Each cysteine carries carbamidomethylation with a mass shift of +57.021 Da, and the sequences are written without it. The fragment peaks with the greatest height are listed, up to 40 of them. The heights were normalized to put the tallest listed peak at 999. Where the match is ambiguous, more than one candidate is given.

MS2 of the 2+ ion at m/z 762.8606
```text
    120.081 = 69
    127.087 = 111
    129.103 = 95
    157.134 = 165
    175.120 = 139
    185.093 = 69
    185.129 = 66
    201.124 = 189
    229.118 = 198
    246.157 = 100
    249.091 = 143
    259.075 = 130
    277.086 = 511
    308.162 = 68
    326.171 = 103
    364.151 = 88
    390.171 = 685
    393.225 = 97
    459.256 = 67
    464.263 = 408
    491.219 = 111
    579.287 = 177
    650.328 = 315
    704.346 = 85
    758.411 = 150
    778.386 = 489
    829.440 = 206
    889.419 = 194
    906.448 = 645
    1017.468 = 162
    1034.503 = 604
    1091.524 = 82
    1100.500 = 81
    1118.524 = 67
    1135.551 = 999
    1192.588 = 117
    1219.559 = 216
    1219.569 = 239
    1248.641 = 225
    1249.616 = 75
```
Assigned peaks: 120.081 Imm-F, 175.120 y1, 246.157 y2, 249.091 a2, 259.075 b2-H2O, 277.086 b2, 326.171 b3-CH4SO, 390.171 b3, 393.225 y3, 464.263 y4, 491.219 b4, 579.287 y5, 650.328 y6, 778.386 y7, 889.419 y8-NH3, 906.448 y8, 1017.468 y9-NH3, 1034.503 y9, 1118.524 y10-NH3, 1135.551 y10, 1248.641 y11
Likeliest peptide: M[Oxidation]ELTQQQADAFAR 99%
Modified residues: oxidation on M1
Calculated mass: 1523.7038 Da
Error: +1.8 ppm
Matched intensity: 73%
Backbone bonds with an ion: 11 of 12
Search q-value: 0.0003

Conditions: The biological material was derived from Enterobacter cloacae. Peptides were generated by digestion with trypsin. Data acquired on Q Exactive Plus. The software merged each recognised isotope cluster into one peak at charge 1.